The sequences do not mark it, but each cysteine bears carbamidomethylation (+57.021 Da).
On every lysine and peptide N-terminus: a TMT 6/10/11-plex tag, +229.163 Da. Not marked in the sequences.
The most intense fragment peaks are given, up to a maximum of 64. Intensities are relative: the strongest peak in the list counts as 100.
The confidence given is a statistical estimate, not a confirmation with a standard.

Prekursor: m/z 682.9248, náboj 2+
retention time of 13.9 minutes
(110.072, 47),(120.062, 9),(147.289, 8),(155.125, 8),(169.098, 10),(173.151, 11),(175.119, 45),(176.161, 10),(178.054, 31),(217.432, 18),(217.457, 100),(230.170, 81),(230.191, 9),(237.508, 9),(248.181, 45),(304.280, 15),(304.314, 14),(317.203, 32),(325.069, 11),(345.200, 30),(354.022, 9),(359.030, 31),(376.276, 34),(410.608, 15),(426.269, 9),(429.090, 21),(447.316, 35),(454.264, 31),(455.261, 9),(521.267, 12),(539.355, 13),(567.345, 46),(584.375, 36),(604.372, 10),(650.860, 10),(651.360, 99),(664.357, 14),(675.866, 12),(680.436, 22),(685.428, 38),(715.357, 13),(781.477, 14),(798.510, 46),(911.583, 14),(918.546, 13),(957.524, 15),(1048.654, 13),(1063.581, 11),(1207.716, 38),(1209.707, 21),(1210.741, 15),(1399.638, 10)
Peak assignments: 376.276 [y1] | 447.316 [y2] | 584.375 [y3] | 685.428 [y4] | 798.510 [y5] | 911.583 [y6] | 1048.654 [y7] | 317.203 [b1] | 454.264 [b2] | 567.345 [b3] | 680.436 [b4] | 781.477 [b5] | 918.546 [b6] | 426.269 [a2] | 539.355 [a3] | 110.072 [H immonium] | 230.170 [cleaved tag]
Proposed peptide: SHILTHAK [secure]
Mods: only the fixed ones
Monoisotopic mass: 1363.8342 Da
Precursor error: +0.6 ppm
Bonds covered: 7 of 7
Organism: Rattus norvegicus
Precursor neutral mass: 1363.835 Da
Residues the ladder does not order: none

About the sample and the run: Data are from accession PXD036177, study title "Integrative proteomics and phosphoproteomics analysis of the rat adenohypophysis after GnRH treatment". The specimen is from Rattus norvegicus. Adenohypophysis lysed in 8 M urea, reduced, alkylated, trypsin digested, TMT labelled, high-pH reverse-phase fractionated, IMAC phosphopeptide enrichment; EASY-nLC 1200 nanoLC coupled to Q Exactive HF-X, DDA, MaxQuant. Enzymatic digestion was performed using trypsin. Acquired with HCD fragmentation.